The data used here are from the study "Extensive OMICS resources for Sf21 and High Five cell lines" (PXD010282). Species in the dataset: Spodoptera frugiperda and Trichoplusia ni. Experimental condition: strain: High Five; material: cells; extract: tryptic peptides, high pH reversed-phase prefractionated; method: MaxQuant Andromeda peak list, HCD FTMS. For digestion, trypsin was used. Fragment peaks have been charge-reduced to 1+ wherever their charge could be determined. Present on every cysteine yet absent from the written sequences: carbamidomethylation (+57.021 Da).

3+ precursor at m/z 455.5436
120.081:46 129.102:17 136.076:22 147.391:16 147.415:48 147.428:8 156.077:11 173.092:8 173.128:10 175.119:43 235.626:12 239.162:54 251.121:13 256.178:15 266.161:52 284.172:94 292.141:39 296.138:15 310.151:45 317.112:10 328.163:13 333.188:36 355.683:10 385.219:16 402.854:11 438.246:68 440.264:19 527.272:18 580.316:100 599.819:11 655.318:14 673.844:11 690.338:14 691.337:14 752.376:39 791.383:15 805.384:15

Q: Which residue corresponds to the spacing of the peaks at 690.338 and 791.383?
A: Between the peaks lies a gap of 101.045, matching threonine (T), for which the residue mass is 101.048.

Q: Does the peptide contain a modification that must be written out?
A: No reportable modification.

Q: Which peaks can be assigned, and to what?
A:
| m/z | ion |
|---|---|
| 175.119 | y1 |
| 333.188 | y3 |
| 235.626 | y4 2+ |
| 527.272 | y5 |
| 690.338 | y6 |
| 791.383 | y7 |
| 402.854 | y10 3+ |
| 296.138 | b3 |
| 120.081 | imm(F) |
| 136.076 | imm(Y) |

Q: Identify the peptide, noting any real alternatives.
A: SAHMFTYGHSAR, very strong, 99%